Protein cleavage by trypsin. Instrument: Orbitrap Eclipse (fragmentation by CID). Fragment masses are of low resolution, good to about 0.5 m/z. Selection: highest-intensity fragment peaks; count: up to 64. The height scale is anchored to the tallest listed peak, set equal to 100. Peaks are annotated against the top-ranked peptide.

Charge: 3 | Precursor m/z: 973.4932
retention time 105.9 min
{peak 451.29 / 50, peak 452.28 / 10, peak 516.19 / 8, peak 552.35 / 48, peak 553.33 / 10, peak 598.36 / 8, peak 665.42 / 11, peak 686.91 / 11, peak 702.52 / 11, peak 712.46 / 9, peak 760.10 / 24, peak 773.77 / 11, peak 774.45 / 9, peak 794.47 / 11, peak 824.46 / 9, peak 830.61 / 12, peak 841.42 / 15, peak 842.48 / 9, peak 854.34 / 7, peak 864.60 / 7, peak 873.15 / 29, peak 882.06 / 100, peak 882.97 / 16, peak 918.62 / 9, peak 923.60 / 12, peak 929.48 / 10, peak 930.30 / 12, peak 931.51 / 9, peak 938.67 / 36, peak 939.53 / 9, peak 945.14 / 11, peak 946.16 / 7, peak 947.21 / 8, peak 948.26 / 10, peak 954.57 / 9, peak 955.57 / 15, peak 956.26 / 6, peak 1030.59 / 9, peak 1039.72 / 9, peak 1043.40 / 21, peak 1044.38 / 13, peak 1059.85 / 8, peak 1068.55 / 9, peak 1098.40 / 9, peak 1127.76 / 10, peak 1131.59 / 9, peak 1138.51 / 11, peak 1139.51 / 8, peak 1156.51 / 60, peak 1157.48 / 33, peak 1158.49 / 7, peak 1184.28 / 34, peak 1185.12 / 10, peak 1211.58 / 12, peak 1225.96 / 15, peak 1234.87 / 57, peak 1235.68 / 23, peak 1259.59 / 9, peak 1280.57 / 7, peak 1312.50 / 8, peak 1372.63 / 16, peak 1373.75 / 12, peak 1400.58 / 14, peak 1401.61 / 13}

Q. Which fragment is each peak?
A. y1 +K(tmtpro) at 451.29, y2 +T at 552.35, y3 +L at 665.42, y4 +E at 794.47, y5 +E at 923.60, y10++ at 702.52, y11++ +D at 760.10, y12++ +E at 824.46, y13++ +D at 882.06, y14++ +I at 938.67, y16++ +AL at 1030.59, y18++ +SD at 1131.59, y21++ +QSF at 1312.50, b8 at 930.30, b9 +L at 1043.40, b10 +I at 1156.51, b12 +DE at 1400.58, b20++ at 1127.76, b21++ +L at 1184.28, b22++ +T at 1234.87, y14-H2O++ at 929.48, b10-H2O at 1138.51, y1 iso1 at 452.28, y2 iso1 at 553.33, b9 iso1 at 1044.38, b10 iso1 at 1157.48, b12 iso1 at 1401.61

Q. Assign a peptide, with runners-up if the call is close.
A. FFQSFSDALIDEDPQAALEELTK(tmtpro)
Confidence: 99%

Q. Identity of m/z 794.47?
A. m/z 794.47, ion y4, the last 4 residues (ELTK), charge 1+.

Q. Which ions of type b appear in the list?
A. b8, b9, b10, b12, b20, b21 and b22.

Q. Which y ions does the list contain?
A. y1, y2, y3, y4, y5, y10, y11, y12, y13, y14, y16, y18 and y21.